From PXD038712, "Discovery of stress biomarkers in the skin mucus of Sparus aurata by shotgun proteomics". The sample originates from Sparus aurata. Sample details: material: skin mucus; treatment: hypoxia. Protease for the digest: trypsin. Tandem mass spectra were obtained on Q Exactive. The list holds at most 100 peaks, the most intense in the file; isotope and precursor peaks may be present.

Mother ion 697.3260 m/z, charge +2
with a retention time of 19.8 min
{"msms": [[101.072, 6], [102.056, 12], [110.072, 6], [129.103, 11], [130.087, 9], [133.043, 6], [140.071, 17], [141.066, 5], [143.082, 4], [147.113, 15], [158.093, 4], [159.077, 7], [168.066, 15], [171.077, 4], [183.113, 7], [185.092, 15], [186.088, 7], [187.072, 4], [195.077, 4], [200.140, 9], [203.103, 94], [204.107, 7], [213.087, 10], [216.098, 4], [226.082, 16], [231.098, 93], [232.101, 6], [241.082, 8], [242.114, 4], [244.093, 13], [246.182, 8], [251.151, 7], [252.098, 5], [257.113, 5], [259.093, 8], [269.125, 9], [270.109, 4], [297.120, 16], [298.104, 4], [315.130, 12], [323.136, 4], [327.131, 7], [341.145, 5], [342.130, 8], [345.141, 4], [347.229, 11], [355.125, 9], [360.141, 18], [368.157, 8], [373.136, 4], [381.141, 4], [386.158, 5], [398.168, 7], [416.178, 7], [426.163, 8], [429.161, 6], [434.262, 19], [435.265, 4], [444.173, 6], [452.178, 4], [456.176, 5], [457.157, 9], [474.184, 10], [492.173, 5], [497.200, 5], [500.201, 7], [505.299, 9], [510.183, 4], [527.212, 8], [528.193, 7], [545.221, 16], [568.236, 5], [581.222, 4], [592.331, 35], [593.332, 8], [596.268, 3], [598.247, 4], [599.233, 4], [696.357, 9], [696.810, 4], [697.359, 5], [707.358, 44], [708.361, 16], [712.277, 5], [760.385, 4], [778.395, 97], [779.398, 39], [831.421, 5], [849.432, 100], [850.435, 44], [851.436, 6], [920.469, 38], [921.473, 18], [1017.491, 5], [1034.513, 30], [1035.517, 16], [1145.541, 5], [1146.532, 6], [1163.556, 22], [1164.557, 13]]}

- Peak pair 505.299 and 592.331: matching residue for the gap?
  It works out to 87.032, which fits serine (S) (residue mass 87.032).

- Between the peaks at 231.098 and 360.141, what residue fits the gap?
  The residue matching the gap of 129.043 is glutamate (E), residue mass 129.043.

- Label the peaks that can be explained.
  imm. E at 102.06, y1-H2O+ at 129.10, y1-NH3+ at 130.09, int SA-H2O at 141.07, int AA at 143.08, y1+ at 147.11, int NA-CO at 158.09, int SA at 159.08, int NA at 186.09, int AD at 187.07, a2+ at 203.10, a2+ iso1 at 204.11, b2-H2O+ at 213.09, int EN-CO at 216.10, int EN-H2O at 226.08, b2+ at 231.10, b2+ iso1 at 232.10, int EE-H2O at 241.08, int EN at 244.09, y2+ at 246.18, int EE at 259.09, int ENA-H2O at 297.12, int ENA at 315.13, b3-H2O+ at 342.13, int AADS at 345.14, y3+ at 347.23, int EEN-H2O at 355.13, b3+ at 360.14, int EEN at 373.14, y4+ at 434.26, y4+ iso1 at 435.27, int EENA at 444.17, b4-H2O+ at 456.18, b4-NH3+ at 457.16, b4+ at 474.18, y5+ at 505.30, b5-H2O+ at 527.21, b5-NH3+ at 528.19, b5+ at 545.22, y6+ at 592.33, y6+ iso1 at 593.33, b6-H2O+ at 598.25, b6-NH3+ at 599.23, y7+ at 707.36, y7+ iso1 at 708.36, y8-H2O+ at 760.39, y8+ at 778.40, y8+ iso1 at 779.40, y9-H2O+ at 831.42, y9+ at 849.43, y9+ iso1 at 850.44, y9+ iso2 at 851.44, y10+ at 920.47, y10+ iso1 at 921.47, y11-NH3+ at 1017.49, y11+ at 1034.51, y11+ iso1 at 1035.52, y12-H2O+ at 1145.54, y12-NH3+ at 1146.53, y12+ at 1163.56, y12+ iso1 at 1164.56

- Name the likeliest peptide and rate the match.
  TEENAAADSASTVK
Estimated probability: 99%

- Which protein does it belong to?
  Scaffold attachment factor B (safb, A0A671VNI5), residues 323 to 336.

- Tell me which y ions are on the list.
  y1, y2, y3, y4, y5, y6, y7, y8, y9, y10, y11 and y12.

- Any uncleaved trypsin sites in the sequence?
  Zero.

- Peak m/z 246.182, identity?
  The identity of the m/z 246.182 peak is y2+: the last 2 residues (VK), charge 1+.